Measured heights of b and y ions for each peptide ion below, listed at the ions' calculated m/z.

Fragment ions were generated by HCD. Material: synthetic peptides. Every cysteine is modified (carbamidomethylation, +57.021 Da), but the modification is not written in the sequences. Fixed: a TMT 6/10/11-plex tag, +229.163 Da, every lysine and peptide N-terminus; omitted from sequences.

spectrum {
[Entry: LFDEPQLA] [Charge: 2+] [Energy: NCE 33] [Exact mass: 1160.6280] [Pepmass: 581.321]
       Peak         m/z  intensidad  asignación
===============================================
          1     203.139       20.00         y2+
          2     343.254        6.00         b1+
          3     428.250        4.00         y4+
          4     490.323        5.00         b2+
          5     605.350       26.00         b3+
          6     734.392      100.00         b4+
          7     831.445        8.00         b5+
          8     959.504       60.01         b6+
}

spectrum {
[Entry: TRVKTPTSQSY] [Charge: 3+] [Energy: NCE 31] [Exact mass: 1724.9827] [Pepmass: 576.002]
       Peak         m/z  intensidad  asignación
===============================================
          1     182.081       61.61         y1+
          2     244.163        4.65        b2++
          3     269.113       55.82         y2+
          4     397.172        2.33         y3+
          5     472.326        5.81        b4++
          6     522.850       12.79        b5++
          7     621.900       20.94        b7++
          8     665.416       36.06        b8++
          9     682.304        6.98         y6+
         10     729.446      100.00        b9++
         11     772.962       38.39       b10++
}

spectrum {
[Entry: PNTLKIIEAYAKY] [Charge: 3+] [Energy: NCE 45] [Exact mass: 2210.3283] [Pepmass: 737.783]
       Peak         m/z  intensidad  asignación
===============================================
          1     182.081        7.00         y1+
          2     441.266       41.99         b2+
          3     506.831      100.00        b5++
          4     539.339       47.00         y2+
          5     542.314       62.01         b3+
          6     563.373       50.98        b6++
          7     610.376       52.98         y3+
          8     619.915       27.00        b7++
          9     655.398       52.00         b4+
         10     684.437       50.98        b8++
         11     719.955       22.00        b9++
         12     773.440       25.00         y4+
         13     844.477       25.00         y5+
         14     973.519       20.00         y6+
         15    1012.656       16.00         b5+
         16    1086.603       14.00         y7+
         17    1125.740        8.00         b6+
}

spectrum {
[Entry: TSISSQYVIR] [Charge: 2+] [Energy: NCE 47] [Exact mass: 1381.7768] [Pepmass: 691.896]
       Peak         m/z  intensidad  asignación
===============================================
          1     175.119      100.00         y1+
          2     288.203       13.00         y2+
          3     331.218       35.01         b1+
          4     387.271        7.00         y3+
          5     418.250       60.01         b2+
          6     531.334       43.99         b3+
          7     550.335        6.00         y4+
          8     618.366       46.00         b4+
          9     678.393        8.00         y5+
         10     705.398       33.01         b5+
         11     765.425        3.00         y6+
         12     833.457       36.01         b6+
         13     852.457        6.00         y7+
         14     996.520        5.00         b7+
         15    1052.573        5.00         y9+
         16    1208.672        3.00         b9+
}

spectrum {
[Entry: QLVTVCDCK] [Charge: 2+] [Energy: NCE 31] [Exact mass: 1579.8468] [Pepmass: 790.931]
       Peak         m/z  intensidad  asignación
===============================================
          1     358.229       64.99         b1+
          2     376.276       13.00         y1+
          3     471.313       60.99         b2+
          4     536.306      100.00         y2+
          5     570.381       75.00         b3+
          6     651.333       14.00         y3+
          7     671.429       34.01         b4+
          8     770.497       26.00         b5+
          9     811.364       50.98         y4+
         10     910.432       29.00         y5+
         11     930.528        8.00         b6+
         12    1011.480       83.98         y6+
         13    1045.555       66.99         b7+
         14    1110.548       47.00         y7+
         15    1223.633       56.01         y8+
}

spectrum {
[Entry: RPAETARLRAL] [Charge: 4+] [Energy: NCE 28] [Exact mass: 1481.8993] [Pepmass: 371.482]
       Peak         m/z  intensidad  asignación
===============================================
          1     132.102       15.52         y1+
          2     193.639      100.00        b1++
          3     203.139       10.35         y2+
          4     236.666        5.17        y4++
          5     277.684        6.90        b3++
          6     314.716        5.17        y5++
          7     337.868       58.64       b7+++
          8     342.206       46.56        b4++
          9     350.235       12.07        y6++
         10     359.240       22.41         y3+
         11     366.552       44.82      y10+++
         12     386.271        6.90         b1+
         13     392.729       46.56        b5++
         14     400.759       67.24        y7++
         15     428.248       27.59        b6++
         16     451.276        3.45      b10+++
         17     465.280       70.70        y8++
         18     472.324       31.03         y4+
         19     500.799       31.03        y9++
         20     549.325       51.71       y10++
}

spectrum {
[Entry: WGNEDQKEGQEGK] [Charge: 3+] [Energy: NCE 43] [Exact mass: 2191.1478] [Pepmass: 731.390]
       Peak         m/z  intensidad  asignación
===============================================
          1     376.276       37.01         y1+
          2     416.250       50.98         b1+
          3     433.297      100.00         y2+
          4     473.271       24.00         b2+
          5     562.340       38.99         y3+
          6     587.314       29.00         b3+
          7     617.364        8.00        y7++
          8     658.854        9.00        b7++
          9     681.393       28.00        y8++
         10     690.398       15.00         y4+
         11     716.357       23.00         b4+
         12     723.375       11.00        b8++
         13     738.907        8.00        y9++
         14     747.420       68.99         y5+
         15     803.428        4.00       y10++
         16     815.915        6.00       b10++
         17     831.383       93.99         b5+
         18     860.449        5.00       y11++
         19     876.462       33.01         y6+
         20     880.436        8.00       b11++
         21     888.960       13.00       y12++
         22     959.442       18.01         b6+
}

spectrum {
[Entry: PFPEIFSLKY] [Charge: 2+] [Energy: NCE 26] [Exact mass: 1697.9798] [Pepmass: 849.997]
       Peak         m/z  intensidad  asignación
===============================================
          1     474.291       66.99         b2+
          2     539.339       14.00         y2+
          3     652.423        8.00         y3+
          4     700.387       15.00         b4+
          5     739.455       13.00         y4+
          6     759.460       89.01        b9++
          7     813.471       21.00         b5+
          8     886.524       21.00         y5+
          9     960.539       14.00         b6+
         10     999.608       18.01         y6+
         11    1047.571        7.00         b7+
         12    1160.655       10.00         b8+
         13    1225.703      100.00         y8+
         14    1372.771       13.00         y9+
}

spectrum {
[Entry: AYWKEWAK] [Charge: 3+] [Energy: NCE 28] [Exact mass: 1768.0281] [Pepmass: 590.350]
       Peak         m/z  intensidad  asignación
===============================================
          1     301.207       37.01         b1+
          2     376.276       50.98         y1+
          3     447.313       30.00         y2+
          4     464.271       21.00         b2+
          5     504.308       36.01        b4++
          6     560.350       34.01        y5++
          7     568.829      100.00        b5++
          8     633.392       45.00         y3+
          9     650.350        7.00         b3+
         10     653.390       34.01        y6++
         11     661.869       37.01        b6++
         12     697.387       28.00        b7++
         13     734.921       50.00        y7++
         14     762.435       12.00         y4+
}

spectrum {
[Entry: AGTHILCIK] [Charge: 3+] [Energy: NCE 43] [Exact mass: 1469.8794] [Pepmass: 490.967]
       Peak         m/z  intensidad  asignación
===============================================
          1     298.671       60.99        b4++
          2     301.207        9.00         b1+
          3     355.213        8.00        b5++
          4     358.229       22.00         b2+
          5     376.276       62.01         y1+
          6     411.755        2.00        b6++
          7     459.276      100.00         b3+
          8     489.360       29.00         y2+
          9     596.335       52.98         b4+
         10     649.390       32.01         y3+
         11     709.419        2.00         b5+
         12     762.474       18.01         y4+
         13     875.559        2.00         y5+
}

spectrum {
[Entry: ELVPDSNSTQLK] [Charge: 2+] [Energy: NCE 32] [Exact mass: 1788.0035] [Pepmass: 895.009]
       Peak         m/z  intensidad  asignación
===============================================
          1     359.213       31.71         b1+
          2     376.276       24.39         y1+
          3     472.297       70.75         b2+
          4     489.360       12.19         y2+
          5     571.365      100.00         b3+
          6     609.830        4.88        y9++
          7     617.418        7.32         y3+
          8     718.466        4.88         y4+
          9     783.445       19.51         b5+
         10     805.498        4.88         y5+
         11     919.541        4.88         y6+
         12     984.520        2.44         b7+
         13    1006.573       24.39         y7+
         14    1121.600        2.44         y8+
         15    1218.653       78.03         y9+
         16    1300.658        4.88        b10+
         17    1317.721        7.32        y10+
         18    1413.742        4.88        b11+
         19    1430.805        4.88        y11+
}

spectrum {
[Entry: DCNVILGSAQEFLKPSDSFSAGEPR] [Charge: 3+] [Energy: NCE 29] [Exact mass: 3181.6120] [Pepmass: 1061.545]
       Peak         m/z  intensidad  asignación
===============================================
          1     175.119        4.54         y1+
          2     272.172       79.54         y2+
          3     345.197       13.64         b1+
          4     458.236        4.54         y4+
          5     505.228        4.54         b2+
          6     529.273        2.27         y5+
          7     616.305        2.27         y6+
          8     619.271       15.91         b3+
          9     718.339       31.81         b4+
         10     753.891       15.91       y12++
         11     810.433        9.09       y13++
         12     831.423       38.65         b5+
         13     850.405       52.29         y8+
         14     883.967       18.18       y14++
         15     944.507       27.27         b6+
         16     948.489        4.54       y15++
         17     965.432        4.54         y9+
         18    1001.529        9.09         b7+
         19    1012.518        6.82       y16++
         20    1017.558       93.16       b14++
         21    1088.561        9.09         b8+
         22    1120.063       18.18       y19++
         23    1149.517      100.00        y11+
         24    1159.598        6.82         b9+
         25    1167.114       38.65       b17++
         26    1176.605       15.91       y20++
         27    1233.147       13.64       y21++
         28    1282.682        4.54       y22++
         29    1284.164        2.27       b19++
         30    1287.656        6.82        b10+
         31    1327.680        2.27       b20++
         32    1339.703        4.54       y23++
         33    1391.710        4.54       b22++
         34    1416.699       11.36        b11+
         35    1419.718        6.82       y24++
         36    1456.231       27.27       b23++
         37    1504.757        4.54       b24++
         38    1506.775       13.64        y12+
         39    1619.859        4.54        y13+
         40    1676.852        6.82        b13+
         41    1766.927        2.27        y14+
}

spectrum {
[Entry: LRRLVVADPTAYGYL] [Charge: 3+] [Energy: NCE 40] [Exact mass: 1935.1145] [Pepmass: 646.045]
       Peak         m/z  intensidad  asignación
===============================================
          1     132.102        6.00         y1+
          2     295.165        6.00         y2+
          3     328.232        1.00        b3++
          4     434.308        2.00        b5++
          5     483.842        2.00        b6++
          6     519.361        6.00        b7++
          7     576.874      100.00        b8++
          8     625.401        1.00        b9++
          9     675.925        5.00       b10++
         10     711.443        6.00       b11++
         11     821.486        2.00       b13++
}

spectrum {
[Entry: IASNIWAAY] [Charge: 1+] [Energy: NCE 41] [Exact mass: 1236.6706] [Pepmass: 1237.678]
       Peak         m/z  intensidad  asignación
===============================================
          1     182.081        2.00         y1+
          2     343.254       50.98         b1+
          3     414.291       42.99         b2+
          4     501.323       54.00         b3+
          5     615.366      100.00         b4+
          6     728.450       18.99         b5+
          7     914.530        3.00         b6+
}